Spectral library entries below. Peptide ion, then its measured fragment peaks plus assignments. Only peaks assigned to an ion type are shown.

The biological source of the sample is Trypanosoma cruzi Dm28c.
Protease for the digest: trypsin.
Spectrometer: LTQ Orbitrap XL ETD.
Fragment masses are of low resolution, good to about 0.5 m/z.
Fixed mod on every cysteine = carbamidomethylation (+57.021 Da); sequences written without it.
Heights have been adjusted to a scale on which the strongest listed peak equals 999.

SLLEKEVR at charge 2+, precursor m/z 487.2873
173.1;505 <a2> / 175.1;230 <y1> / 201.1;263 <b2> / 274.2;595 <y2> / 314.2;119 <b3>
387.1;999 <y6²⁺> / 403.3;312 <y3> / 404.3;118 <y3 M+1> / 531.3;817 <y4> / 532.3;198 <y4 M+1>
660.4;825 <y5> / 661.4;298 <y5 M+1> / 700.4;385 <b6> / 773.5;640 <y6> / 774.4;201 <y6 M+1>
Conf.: 0.99

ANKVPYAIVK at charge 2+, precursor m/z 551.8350
296.1;58 <b3-H2O> / 314.2;47 <b3> / 342.2;26 <y3-NH3> / 395.2;165 <b4-H2O> / 413.2;355 <b4>
414.3;61 <b4 M+1> / 459.4;107 <y8²⁺> / 510.3;31 <b5> / 516.4;121 <y9²⁺> / 690.4;999 <y6>
691.4;339 <y6 M+1> / 789.4;290 <y7> / 790.5;116 <y7 M+1> / 917.6;50 <y8> / 956.5;31 <b9>
Conf.: 0.99

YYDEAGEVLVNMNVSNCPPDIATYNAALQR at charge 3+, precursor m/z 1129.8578
558.3;122 <y5> / 715.7;999 <y13²⁺> / 835.4;320 <y7> / 843.9;123 <y15-NH3²⁺ or y15-H2O²⁺> / 896.0;172 <y16²⁺>
936.6;249 <y17-H2O²⁺ or y8> / 945.8;179 <y17²⁺> / 1002.4;234 <y18²⁺> / 1007.5;357 <y9> / 1040.4;308 <b9>
1067.8;414 <y19²⁺ or b19-H2O²⁺> / 1077.0;240 <b19²⁺> / 1175.0;620 <y21²⁺> / 1231.3;812 <y22²⁺> / 1253.6;121 <b11>
1280.7;429 <y23²⁺> / 1373.7;220 <y25²⁺> / 1400.7;176 <y26-NH3²⁺ or y26-H2O²⁺> / 1429.7;586 <y13> / 1430.7;283 <y13 M+1>
1451.4;184 <b26²⁺> / 1486.6;129 <b27²⁺> / 1589.8;160 <y14> / 1607.5;313 <b29²⁺> / 1958.8;341 <b17>
1959.8;333 <b17 M+1>
Conf.: 0.99

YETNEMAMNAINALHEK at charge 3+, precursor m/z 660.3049
265.0;89 <a2> / 293.0;67 <b2> / 413.1;48 <y3> / 597.3;49 <y5> / 711.3;117 <y6>
712.4;55 <y6 M+1> / 793.5;122 <y14²⁺> / 824.4;56 <y7> / 825.5;30 <y7 M+1> / 844.1;999 <y15²⁺>
895.5;30 <y8> / 908.6;82 <y16²⁺>
Conf.: 0.99